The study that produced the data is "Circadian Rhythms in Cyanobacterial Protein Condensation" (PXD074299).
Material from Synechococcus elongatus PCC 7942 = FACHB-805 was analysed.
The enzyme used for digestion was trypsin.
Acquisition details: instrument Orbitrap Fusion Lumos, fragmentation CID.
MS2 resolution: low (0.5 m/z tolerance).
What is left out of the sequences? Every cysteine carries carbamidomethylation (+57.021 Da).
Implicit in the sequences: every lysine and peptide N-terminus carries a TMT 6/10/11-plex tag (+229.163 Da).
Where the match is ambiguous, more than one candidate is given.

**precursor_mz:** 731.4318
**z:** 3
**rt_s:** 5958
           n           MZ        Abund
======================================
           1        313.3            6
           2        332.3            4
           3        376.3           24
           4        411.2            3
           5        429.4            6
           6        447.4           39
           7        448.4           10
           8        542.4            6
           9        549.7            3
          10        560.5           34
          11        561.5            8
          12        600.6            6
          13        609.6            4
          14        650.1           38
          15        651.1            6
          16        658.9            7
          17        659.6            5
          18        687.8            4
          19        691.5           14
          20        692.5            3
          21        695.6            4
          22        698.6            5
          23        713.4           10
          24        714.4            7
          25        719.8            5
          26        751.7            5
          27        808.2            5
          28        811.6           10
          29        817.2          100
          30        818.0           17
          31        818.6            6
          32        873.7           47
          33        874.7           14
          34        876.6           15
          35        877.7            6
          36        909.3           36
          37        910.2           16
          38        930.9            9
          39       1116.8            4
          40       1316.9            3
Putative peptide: ILELLGTM[+15.9949]TVGQMLAK (almost certain, 99%)
Mods: oxidation on M8 | Calculated monoisotopic mass: 2191.2726 Da | Error: +0.5 ppm | Backbone bonds with an ion: 9 of 15 | From protein: Tyrosine--tRNA ligase (tyrS, Q31K19) | Residues: 143-158 | Order taken from the database: I1-L4, G6-M8, G11-Q12
Fragment annotation:
ion	m/z
y1	376.3
y2-H2O	429.4
y2	447.4
y2 iso1	448.4
y3-H2O	542.4
y3	560.5
y3 iso1	561.5
b9-H2O^2+	600.6
b9^2+	609.6
b10-H2O^2+	650.1
b10^2+	658.9
y4	691.5
y4 iso1	692.5
b4	698.6
b12^2+	751.7
b13-H2O^2+	808.2
b5	811.6
b13^2+	817.2
b14^2+	873.7
y6	876.6
y6 iso1	877.7
b15^2+	909.3
b8	1116.8
b10	1316.9